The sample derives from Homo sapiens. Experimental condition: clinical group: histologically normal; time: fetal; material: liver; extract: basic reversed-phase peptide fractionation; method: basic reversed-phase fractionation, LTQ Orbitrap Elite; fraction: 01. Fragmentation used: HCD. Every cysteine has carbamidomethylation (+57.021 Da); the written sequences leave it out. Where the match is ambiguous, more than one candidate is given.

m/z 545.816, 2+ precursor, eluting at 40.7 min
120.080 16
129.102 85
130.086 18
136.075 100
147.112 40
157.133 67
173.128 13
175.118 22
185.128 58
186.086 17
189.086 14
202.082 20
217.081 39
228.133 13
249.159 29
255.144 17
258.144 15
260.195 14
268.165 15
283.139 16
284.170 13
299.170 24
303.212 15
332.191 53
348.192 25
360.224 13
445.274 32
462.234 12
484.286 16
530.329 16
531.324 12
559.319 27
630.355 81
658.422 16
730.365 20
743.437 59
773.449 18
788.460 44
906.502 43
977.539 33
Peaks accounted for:
147.112: y1
332.191: y3
445.274: y4
559.319: y5
630.355: y6
743.437: y7
906.502: y8
977.539: y9
185.128: b2
348.192: b3
129.102: y1-H2O
130.086: y1-NH3
258.144: y2-NH3
157.133: a2
186.086: AN internal
228.133: NI internal
299.170: LAN internal
462.234: YLAN internal
136.075: immonium Y
Candidate: IAYLANIGQK
Posterior probability: 99%
PTMs: none
Elemental formula: C50H83N13O14
Calculated monoisotopic mass: 1089.6182 Da
Intensity explained: 67%
Organism: Homo sapiens
Measured neutral mass: 1089.617 Da
Residues the ladder does not order: G8-Q9